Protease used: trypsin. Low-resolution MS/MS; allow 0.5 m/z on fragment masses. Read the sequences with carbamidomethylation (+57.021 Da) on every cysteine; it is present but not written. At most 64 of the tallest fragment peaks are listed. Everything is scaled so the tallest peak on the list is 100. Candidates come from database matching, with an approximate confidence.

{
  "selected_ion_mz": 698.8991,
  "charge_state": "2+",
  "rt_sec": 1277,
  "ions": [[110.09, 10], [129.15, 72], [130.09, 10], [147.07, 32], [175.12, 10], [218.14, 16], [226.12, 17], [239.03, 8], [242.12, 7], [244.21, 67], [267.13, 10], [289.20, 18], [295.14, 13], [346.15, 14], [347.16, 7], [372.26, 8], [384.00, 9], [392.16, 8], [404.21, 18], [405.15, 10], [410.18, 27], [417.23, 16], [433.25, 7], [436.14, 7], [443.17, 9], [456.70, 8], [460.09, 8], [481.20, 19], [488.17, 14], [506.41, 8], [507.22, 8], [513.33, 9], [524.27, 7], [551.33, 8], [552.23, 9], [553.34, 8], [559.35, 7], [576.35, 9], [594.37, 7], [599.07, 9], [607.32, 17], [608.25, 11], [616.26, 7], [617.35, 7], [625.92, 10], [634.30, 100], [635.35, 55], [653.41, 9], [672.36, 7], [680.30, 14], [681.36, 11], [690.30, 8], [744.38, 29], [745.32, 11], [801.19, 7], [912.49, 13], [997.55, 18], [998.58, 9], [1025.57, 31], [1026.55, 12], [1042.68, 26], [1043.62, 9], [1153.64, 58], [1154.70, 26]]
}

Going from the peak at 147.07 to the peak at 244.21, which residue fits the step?
The two peaks differ by 97.14; this matches proline (P), residue mass 97.05.

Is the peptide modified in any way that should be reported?
Modifications to report: none.

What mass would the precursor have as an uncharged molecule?
1395.784 Da, i.e. (m/z − 1.00728) × 2.

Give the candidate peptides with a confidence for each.
LSGNTRDPALKPK, 99%

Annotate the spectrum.
129.15: y1-H2O | 147.07: y1 | 226.12: y2-H2O | 244.21: y2 | 456.70: b9++ | 513.33: y9++ or b10++ | 599.07: y11++ | 625.92: b12++ | 653.41: y6 | 744.38: b7 | 745.32: b7 isotope | 912.49: b9 | 997.55: a10 | 1025.57: y9 or b10 | 1153.64: b11 | 1154.70: b11 isotope

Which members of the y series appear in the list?
y1, y2, y6 and y11.

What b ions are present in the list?
b7, b9, b11 and b12.